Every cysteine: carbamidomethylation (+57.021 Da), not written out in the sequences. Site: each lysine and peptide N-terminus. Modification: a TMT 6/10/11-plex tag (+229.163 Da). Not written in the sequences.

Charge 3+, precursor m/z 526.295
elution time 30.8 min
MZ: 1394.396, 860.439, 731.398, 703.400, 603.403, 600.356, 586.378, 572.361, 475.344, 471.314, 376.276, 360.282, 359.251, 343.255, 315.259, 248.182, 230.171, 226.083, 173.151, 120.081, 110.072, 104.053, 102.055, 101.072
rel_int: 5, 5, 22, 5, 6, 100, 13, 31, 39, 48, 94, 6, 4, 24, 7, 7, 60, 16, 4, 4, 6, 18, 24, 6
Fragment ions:
y1: 376.276
y2: 475.344
y3: 603.403
b1: 343.255
b2: 471.314
b3: 600.356
b4: 731.398
b5: 860.439
y1-NH3: 359.251
y3-NH3: 586.378
a1: 315.259
a3: 572.361
a4: 703.400
immonium Q: 101.072
immonium E: 102.055
immonium M: 104.053
tag ion: 230.171
First choice: LQEMENQVK
Confidence: 99%
Elemental formula: C62[13C]8H119N15[15N]2O21S
Cleavages seen: 8 of 8
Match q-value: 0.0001
From protein: Myosin-11a isoform X1 (myh11a, A0A8M9QFE6)
Residues: 1808-1816
Neutral mass: 1575.863 Da

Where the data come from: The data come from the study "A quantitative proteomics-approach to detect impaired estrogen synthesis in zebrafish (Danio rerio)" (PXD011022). Material from Danio rerio was analysed. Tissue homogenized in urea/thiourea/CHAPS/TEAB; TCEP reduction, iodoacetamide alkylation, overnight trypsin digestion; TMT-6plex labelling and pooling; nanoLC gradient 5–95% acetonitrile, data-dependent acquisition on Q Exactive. Experimental condition: material: liver; time: 21 days exposure. Proteins were cut into peptides with trypsin. The instrument used was Q Exactive.